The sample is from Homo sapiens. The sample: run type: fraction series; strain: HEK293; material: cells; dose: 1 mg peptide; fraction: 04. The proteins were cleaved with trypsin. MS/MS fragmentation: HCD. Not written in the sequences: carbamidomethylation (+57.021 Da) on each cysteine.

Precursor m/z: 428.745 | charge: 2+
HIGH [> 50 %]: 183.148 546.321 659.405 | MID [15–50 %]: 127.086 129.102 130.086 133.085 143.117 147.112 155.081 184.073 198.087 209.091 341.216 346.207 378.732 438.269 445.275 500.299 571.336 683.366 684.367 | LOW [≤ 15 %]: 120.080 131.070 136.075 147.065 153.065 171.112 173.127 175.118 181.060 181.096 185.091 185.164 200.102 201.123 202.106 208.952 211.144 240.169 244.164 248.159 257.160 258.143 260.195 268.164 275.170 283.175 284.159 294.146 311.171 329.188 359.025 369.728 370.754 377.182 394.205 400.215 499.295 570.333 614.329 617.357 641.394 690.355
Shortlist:
  [Carbamyl]-GPLTVAQK (99%)
Modifications: carbamylation on the N-terminus
Source protein: Exosome complex component 10 (EXOSC10, Q01780)
Protein positions: 672-679
Species: Homo sapiens
Precursor neutral mass: 855.475 Da
Residues whose order the peaks leave open: none
Fragment assignments: 129.10 -> y1-H2O | 130.09 -> y1-NH3 | 147.11 -> y1 | 198.09 -> b2 | 257.16 -> y2-H2O | 258.14 -> y2-NH3 | 275.17 -> y2 | 283.18 -> a3 | 311.17 -> b3 | 346.21 -> y3 | 369.73 -> y7-H2O++ | 378.73 -> y7++ | 394.21 -> b4-H2O | 400.22 -> internal-TVAQ | 445.28 -> y4 | 546.32 -> y5 | 641.39 -> y6-H2O | 659.41 -> y6